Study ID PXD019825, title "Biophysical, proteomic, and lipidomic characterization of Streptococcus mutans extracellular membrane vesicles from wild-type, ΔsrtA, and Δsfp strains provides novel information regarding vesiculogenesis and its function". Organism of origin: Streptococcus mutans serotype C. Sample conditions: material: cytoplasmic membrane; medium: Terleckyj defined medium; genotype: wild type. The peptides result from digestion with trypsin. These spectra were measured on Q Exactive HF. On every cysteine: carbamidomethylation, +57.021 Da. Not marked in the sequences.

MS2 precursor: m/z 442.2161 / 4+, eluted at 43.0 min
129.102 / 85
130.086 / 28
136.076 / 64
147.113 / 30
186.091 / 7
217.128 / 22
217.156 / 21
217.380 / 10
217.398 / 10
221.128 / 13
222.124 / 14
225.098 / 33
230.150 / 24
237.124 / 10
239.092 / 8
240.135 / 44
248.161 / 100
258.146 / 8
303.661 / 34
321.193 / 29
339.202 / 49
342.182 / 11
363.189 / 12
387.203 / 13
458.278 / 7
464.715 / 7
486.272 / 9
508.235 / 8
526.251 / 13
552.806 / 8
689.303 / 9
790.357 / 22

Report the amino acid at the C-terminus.
K = lysine.

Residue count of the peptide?
The peptide is 14 residues long.

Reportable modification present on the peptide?
No modification to report.

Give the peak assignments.
129.102 = y1-H2O, 130.086 = y1-NH3, 136.076 = imm Y, 147.113 = y1, 225.098 = int(SH), 230.150 = a2, 240.135 = b2-H2O, 248.161 = y2, 258.146 = b2, 339.202 = b3-H2O, 363.189 = y3, 486.272 = b4-H2O, 508.235 = y4-H2O, 526.251 = y4, 689.303 = y5, 790.357 = y6

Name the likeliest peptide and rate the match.
EKVFTFSHTYYDTK (99%)

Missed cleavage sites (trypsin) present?
Yes: after K2 (1 in all).

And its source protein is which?
ABC transporter substrate-binding protein/permease (IGS65_004085, A0AAX1K5A2), residues 100 to 113.

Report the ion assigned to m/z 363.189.
It is y3 at m/z 363.189: the last 3 residues (DTK), charge 1+.